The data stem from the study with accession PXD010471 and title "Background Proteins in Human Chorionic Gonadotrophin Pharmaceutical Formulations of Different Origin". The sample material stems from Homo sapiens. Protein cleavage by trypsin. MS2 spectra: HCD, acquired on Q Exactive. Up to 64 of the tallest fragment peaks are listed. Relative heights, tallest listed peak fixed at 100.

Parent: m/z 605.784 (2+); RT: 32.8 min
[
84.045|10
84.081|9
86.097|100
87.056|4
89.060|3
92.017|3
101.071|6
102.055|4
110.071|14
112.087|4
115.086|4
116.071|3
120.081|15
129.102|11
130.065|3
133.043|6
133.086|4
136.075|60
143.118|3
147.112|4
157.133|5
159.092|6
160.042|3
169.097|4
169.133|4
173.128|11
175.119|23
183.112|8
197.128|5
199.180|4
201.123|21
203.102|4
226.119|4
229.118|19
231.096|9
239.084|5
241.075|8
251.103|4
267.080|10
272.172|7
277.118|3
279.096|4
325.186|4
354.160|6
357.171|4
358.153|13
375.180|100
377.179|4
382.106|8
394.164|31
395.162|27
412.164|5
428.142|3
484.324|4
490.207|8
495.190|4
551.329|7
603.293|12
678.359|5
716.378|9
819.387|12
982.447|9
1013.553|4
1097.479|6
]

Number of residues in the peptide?
The peptide has 10 residues.

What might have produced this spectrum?
#1 IDYCILDPCR (99%)

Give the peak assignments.
86.097 imm L/I
112.087 imm R-NH3
136.075 imm Y
175.119 y1
201.123 a2
229.118 b2
239.084 int(YC-CO)
251.103 int(DY-CO)
267.080 int(YC)
279.096 int(DY)
357.171 y3-H2O
358.153 y3-NH3
375.180 y3
382.106 int(DYC)
490.207 y4
495.190 b4
603.293 y5
716.378 y6
819.387 y7
982.447 y8
1097.479 y9

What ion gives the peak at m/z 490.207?
The ion at m/z 490.207 is y4, corresponding to the last 4 residues (DPCR), charge 1+.